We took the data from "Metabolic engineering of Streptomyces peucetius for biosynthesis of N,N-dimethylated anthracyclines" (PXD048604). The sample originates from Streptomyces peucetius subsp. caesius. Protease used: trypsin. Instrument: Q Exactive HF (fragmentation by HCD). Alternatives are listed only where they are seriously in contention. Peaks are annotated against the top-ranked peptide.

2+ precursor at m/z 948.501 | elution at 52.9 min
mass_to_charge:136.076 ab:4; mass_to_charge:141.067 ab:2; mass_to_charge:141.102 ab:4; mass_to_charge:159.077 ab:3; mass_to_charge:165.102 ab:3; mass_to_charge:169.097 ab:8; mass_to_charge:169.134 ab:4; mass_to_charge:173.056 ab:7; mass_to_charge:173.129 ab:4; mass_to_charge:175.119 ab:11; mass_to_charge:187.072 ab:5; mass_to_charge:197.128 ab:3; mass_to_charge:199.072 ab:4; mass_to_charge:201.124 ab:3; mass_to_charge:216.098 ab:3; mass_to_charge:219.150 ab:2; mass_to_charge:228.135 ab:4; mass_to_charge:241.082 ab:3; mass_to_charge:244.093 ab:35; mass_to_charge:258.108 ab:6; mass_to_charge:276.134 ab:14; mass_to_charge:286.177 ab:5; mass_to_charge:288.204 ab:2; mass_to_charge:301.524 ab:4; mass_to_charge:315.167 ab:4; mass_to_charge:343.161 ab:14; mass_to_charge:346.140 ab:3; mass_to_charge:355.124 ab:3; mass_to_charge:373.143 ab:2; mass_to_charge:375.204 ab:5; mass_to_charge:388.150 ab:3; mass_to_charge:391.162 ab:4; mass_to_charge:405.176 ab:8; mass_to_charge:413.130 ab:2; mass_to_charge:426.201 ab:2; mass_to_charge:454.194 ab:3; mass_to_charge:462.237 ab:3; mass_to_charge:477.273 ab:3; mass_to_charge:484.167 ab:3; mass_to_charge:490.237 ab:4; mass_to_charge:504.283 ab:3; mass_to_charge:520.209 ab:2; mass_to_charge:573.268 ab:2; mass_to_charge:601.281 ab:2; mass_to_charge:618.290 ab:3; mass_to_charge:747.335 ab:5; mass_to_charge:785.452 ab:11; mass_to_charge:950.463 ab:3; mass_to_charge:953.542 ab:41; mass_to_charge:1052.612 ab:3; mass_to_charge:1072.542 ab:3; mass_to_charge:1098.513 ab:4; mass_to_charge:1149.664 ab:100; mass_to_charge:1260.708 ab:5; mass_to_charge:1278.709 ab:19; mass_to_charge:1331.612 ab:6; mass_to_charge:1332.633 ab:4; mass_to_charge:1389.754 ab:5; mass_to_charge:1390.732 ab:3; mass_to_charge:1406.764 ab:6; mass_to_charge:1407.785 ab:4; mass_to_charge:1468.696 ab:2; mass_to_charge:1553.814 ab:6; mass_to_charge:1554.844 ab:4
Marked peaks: y1 +R at 175.119 | y4 +TVE at 504.283 | y7 +PAL at 785.452 | y9 +PA at 953.542 | y9(2+) at 477.273 | y10 +V at 1052.612 | y11 +P at 1149.664 | y12 +E at 1278.709 | y13 +Q at 1406.764 | b2 +DG at 173.056 | b3 +A at 244.093 | b4 +V at 343.161 | b6 +FQ at 618.290 | b7 +E at 747.335 | y12-18 at 1260.708 | y13-17 at 1389.754 | a3 at 216.098 | a4 at 315.167 | int PA-28 at 141.102 | int PA at 169.097 | int PV-28 at 169.134 | int TV-28 at 173.129 | int PV at 197.128 | int TV at 201.124 | int GAV at 228.135 | int QE at 258.108 | int FQ at 276.134 | int ALT at 286.177 | int VFQ at 375.204 | int FQE at 405.176
Candidate: DGAVFQEPVPAPALTVER, 0.99
Molecular formula: C85H134N22O27 | Share of listed intensity explained: 76% | Backbone bonds with an ion: 11 of 17 | Precursor neutral mass: 1894.987 Da | Order taken from the database: D1-G2, P10-A11, P12-L14, T15-E17